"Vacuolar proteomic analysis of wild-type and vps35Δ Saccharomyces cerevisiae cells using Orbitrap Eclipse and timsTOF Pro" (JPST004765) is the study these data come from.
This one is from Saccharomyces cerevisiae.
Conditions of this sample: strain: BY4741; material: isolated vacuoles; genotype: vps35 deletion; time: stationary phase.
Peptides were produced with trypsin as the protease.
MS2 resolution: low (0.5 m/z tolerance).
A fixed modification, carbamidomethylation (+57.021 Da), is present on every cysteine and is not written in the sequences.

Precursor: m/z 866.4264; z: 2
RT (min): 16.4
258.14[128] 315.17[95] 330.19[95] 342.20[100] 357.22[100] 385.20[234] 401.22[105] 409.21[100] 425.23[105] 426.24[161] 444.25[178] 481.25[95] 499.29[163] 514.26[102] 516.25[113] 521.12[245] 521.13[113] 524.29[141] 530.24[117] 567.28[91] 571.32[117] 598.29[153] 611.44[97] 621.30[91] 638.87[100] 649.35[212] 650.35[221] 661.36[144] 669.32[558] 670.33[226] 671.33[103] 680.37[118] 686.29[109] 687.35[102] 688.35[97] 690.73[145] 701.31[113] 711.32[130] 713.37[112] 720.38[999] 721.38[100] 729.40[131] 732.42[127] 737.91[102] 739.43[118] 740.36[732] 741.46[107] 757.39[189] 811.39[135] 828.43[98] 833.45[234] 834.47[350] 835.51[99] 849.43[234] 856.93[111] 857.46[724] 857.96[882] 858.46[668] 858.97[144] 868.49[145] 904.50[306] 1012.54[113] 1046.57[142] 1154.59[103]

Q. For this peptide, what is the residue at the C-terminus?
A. R = arginine.

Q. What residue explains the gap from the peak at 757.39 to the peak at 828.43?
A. Subtraction gives 71.04, which matches the residue mass of alanine (A) (71.04).

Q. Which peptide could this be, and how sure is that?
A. QEVSGNAAAALANLCSR
Est. probability: 99%
Also possible: n/a

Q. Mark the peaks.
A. 720.38 = y6, 740.36 = b8-NH3, 857.46 = prec-H2O^2, 669.32 = b7-NH3, 904.50 = y8, 833.45 = y7, 670.33 = b7-NH3 isotope, 649.35 = y5, 757.39 = b8, 444.25 = b4, 426.24 = b4-H2O, 598.29 = b6-NH3, 1046.57 = y10, 811.39 = b9-NH3, 258.14 = b2, 739.43 = b8-H2O, 1012.54 = b11, 686.29 = b7, 741.46 = b8-NH3 isotope, 737.91 = y15^2, 357.22 = b3, 721.38 = y6 isotope, 828.43 = b9

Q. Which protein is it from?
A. Vacuolar protein 8 (VAC8, P39968), residues 431 to 447.